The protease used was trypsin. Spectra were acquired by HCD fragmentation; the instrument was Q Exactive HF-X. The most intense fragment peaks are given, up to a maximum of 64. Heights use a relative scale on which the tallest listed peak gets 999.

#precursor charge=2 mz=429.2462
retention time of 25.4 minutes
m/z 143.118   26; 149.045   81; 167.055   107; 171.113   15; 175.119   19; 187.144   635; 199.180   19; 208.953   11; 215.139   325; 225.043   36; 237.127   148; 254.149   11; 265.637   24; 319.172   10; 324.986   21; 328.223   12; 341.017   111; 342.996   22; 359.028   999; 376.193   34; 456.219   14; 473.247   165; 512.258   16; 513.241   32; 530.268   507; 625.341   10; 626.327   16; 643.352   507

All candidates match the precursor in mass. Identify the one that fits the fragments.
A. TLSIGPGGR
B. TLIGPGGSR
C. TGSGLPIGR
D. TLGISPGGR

Choose B, TLIGPGGSR. Match counts for b and y ions: 3 for A, 10 for B, 1 for C and 5 for D.

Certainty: 99%
Fragment assignments:
y1 175.119
y3 319.172
y4 376.193
y5 473.247
y5^2 237.127
y6 530.268
y6^2 265.637
y7 643.352
b2 215.139
b3 328.223
y5-NH3 456.219
y6-H2O 512.258
y6-NH3 513.241
y7-H2O 625.341
y7-NH3 626.327
a2 187.144
int. IG-CO 143.118
int. IG 171.113